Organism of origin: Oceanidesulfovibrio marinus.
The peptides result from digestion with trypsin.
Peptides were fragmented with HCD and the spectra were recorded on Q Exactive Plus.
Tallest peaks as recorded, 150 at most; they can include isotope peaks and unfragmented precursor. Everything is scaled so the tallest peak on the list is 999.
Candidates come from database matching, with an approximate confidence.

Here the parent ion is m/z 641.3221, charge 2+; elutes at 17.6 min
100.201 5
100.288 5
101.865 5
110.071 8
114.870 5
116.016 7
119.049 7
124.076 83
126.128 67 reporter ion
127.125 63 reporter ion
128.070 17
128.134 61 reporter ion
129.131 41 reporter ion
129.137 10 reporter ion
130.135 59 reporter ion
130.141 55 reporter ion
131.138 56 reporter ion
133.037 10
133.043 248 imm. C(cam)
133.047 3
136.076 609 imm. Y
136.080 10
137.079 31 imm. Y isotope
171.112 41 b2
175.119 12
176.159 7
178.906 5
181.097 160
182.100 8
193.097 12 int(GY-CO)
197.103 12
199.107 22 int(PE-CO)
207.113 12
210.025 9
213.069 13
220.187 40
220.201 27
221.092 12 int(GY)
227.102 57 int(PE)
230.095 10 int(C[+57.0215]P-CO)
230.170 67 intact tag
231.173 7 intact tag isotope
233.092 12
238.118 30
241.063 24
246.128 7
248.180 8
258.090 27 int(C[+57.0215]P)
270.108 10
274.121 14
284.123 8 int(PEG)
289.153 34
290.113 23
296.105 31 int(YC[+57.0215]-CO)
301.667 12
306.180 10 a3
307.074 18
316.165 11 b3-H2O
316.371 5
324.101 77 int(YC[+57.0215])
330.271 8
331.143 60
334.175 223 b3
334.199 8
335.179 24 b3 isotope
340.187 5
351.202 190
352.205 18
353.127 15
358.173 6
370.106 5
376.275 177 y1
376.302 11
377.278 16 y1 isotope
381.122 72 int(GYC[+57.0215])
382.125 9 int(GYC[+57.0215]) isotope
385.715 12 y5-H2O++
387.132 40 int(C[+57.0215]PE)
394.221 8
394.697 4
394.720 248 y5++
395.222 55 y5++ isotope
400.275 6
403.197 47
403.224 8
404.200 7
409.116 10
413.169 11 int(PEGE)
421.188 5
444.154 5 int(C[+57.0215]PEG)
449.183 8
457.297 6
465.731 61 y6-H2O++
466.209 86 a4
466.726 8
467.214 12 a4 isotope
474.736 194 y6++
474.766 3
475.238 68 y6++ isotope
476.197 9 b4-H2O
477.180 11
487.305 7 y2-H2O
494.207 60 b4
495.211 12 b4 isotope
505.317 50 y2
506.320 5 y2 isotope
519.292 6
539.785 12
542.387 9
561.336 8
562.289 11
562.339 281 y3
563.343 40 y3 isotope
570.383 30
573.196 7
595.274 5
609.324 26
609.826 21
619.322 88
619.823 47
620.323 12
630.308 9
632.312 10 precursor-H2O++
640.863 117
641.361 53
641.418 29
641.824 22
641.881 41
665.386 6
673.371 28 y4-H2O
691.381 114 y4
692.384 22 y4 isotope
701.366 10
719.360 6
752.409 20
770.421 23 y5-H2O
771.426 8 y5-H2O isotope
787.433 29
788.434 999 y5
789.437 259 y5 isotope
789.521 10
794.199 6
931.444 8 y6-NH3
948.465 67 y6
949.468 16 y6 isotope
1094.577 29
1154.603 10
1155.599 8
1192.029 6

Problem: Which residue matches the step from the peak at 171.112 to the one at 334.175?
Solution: Gap: 163.063 | Match: tyrosine (Y) | Residue mass: 163.063

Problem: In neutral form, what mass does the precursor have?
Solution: It is 1280.630 Da, since (m/z − 1.00728) × 2 gives that value.

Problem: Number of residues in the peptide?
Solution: Residue count: 9.

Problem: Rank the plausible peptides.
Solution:
  LGYC[+57.0215]PEGEK[+229.1629] (very strong, 99%)

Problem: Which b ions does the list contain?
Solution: b2, b3 and b4.